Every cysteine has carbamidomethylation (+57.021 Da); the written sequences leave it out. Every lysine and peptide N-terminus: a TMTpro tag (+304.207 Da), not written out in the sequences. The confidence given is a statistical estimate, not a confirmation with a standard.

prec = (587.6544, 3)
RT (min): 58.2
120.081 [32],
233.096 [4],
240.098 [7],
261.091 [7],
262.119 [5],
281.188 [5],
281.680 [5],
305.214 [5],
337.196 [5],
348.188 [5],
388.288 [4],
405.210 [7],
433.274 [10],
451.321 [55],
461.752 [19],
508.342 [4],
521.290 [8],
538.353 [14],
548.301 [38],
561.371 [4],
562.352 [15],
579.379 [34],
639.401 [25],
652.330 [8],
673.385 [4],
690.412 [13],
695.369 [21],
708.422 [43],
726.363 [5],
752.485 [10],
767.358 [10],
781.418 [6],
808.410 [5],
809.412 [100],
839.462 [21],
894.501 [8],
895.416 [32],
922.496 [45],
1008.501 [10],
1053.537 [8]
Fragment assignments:
m/z 451.321: y1
m/z 579.379: y2
m/z 708.422: y3
m/z 839.462: y4
m/z 433.274: b1
m/z 548.301: b2
m/z 695.369: b3
m/z 809.412: b4
m/z 922.496: b5
m/z 1053.537: b6
m/z 561.371: y2-H2O
m/z 562.352: y2-NH3
m/z 281.680: y2-NH3(2+)
m/z 690.412: y3-H2O
m/z 781.418: a4
m/z 894.501: a5
m/z 233.096: ME-CO internal
m/z 261.091: ME internal
m/z 262.119: FN internal
m/z 120.081: Imm-F
m/z 305.214: whole tag
Likeliest peptide: QDFNLMEQK (confidence 99%)
Modifications: only the fixed ones; Elemental formula: C65[13C]14H127N15[15N]4O23S; Precursor error: -0.6 ppm; Bonds covered: 8 of 8; Protein match: Beta-adducin (Add2, Q9QYB8); Order not fixed by the main ion series: none

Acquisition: Species: Mus musculus. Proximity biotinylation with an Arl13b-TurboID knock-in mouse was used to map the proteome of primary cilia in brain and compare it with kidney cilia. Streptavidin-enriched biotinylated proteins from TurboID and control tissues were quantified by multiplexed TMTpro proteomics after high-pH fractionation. Recorded for this sample: extract: streptavidin-enriched biotinylated proteins; fraction: fraction 5. Proteolytic enzyme: trypsin. MS2 fragmentation method: HCD.